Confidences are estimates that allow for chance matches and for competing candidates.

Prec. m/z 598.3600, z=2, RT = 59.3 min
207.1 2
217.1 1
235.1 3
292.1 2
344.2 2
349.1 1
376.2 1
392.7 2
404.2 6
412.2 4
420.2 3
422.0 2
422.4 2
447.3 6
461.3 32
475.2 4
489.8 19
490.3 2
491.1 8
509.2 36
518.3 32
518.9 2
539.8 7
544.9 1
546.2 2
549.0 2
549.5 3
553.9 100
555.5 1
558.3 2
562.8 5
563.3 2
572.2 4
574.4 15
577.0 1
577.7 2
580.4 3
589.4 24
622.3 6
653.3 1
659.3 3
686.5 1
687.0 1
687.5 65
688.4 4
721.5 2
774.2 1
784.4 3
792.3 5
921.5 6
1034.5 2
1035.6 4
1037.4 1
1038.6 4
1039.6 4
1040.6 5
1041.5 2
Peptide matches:
- (+304.21)-VAVLPHGGAA (high, 99%)
Modified residues: a TMTpro tag on the N-terminus
Molecular formula: C48[13C]7H91N13[15N]2O14
Calculated monoisotopic mass: 1194.7045 Da
Mass error: +0.8 ppm
Explained intensity: 81%
Bonds covered: 9 of 9
Order not fixed by the main ion series: none
Matched peaks: 412.2 (y5), 509.2 (y6 +P), 622.3 (y7 +L), 792.3 (y9 +AV), 404.2 (b1 +(+304.21)-V), 475.2 (b2 +A), 574.4 (b3 +V), 687.5 (b4 +L), 784.4 (b5 +P), 921.5 (b6 +H), 461.3 (b6++), 489.8 (b7++ +G), 1035.6 (b8 +G), 518.3 (b8++), 553.9 (b9++ +A), 491.1 (y6-H2O), 447.3 (a2), 589.4 (parent-H2O++), 688.4 (b4 isotope)

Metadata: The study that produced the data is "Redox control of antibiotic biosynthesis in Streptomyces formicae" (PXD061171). The analysed material came from Streptomyces formicae. Sample details: material: whole-cell biomass; medium: SFM agar; time: 5 days growth. The proteins underwent trypsin digestion. Instrument and fragmentation method: Orbitrap Eclipse, CID. Low-resolution MS/MS; allow 0.5 m/z on fragment masses.